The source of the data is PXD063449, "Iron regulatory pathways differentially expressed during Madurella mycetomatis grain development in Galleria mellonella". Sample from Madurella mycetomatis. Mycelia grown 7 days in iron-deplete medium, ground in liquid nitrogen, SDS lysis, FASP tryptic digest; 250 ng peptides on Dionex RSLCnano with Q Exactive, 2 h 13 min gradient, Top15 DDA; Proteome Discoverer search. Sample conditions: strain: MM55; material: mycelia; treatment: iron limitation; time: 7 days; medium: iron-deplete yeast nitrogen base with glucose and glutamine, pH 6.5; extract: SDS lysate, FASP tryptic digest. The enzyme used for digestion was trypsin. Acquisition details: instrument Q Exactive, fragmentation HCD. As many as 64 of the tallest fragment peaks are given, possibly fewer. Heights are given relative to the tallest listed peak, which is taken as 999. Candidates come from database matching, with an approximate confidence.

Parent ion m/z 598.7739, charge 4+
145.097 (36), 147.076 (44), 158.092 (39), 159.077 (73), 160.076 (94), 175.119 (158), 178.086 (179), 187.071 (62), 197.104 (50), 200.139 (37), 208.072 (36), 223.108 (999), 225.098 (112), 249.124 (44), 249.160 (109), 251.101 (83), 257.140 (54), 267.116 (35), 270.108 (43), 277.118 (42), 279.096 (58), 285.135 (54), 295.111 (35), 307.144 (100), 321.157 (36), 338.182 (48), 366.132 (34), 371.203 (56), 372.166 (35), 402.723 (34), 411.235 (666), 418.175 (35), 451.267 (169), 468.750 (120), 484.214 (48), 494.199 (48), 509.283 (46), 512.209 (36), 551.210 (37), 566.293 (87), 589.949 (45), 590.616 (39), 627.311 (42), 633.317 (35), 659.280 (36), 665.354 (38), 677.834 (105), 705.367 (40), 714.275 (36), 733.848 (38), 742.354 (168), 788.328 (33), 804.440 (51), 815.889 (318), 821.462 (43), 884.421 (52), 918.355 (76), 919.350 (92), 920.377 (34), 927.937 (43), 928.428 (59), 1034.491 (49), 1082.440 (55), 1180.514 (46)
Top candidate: SYDATSHFETTTDDVRDIYR (99%)
Mods: none
Chemical formula: C102H150N28O39
Precursor mass error: +2.1 ppm
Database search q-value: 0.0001
Protein: Rab GDP-dissociation inhibitor (MMYC01_205551, A0A175W1P7)
Protein positions: 23-42
Residues the ladder does not order: S1-Y2, A4-T5, T11-D13, V15-R16
Fragment matches: 158.092 y1-NH3 | 159.077 int(DA-CO) | 175.119 y1 | 187.071 int(DA) | 197.104 int(SH-CO) | 223.108 a2 | 225.098 int(SH) | 249.124 int(FE-CO) | 251.101 b2 | 257.140 int(HF-CO) | 277.118 int(FE) | 279.096 int(YD) | 285.135 int(HF) | 321.157 y2-NH3 | 338.182 y2 | 366.132 b3 | 371.203 int(DVR) | 372.166 int(SHF) | 402.723 y6-NH3 2+ | 411.235 y6 2+ | 451.267 y3 | 468.750 y7 2+ | 566.293 y4 | 589.949 y14 3+ | 627.311 y10 2+ | 677.834 y11 2+ | 705.367 y5-NH3 | 733.848 y12-NH3 2+ | 742.354 y12 2+ | 804.440 y6-NH3 | 815.889 y13 2+ | 821.462 y6 | 884.421 y14 2+ | 927.937 y15 2+ | 1034.491 y8-NH3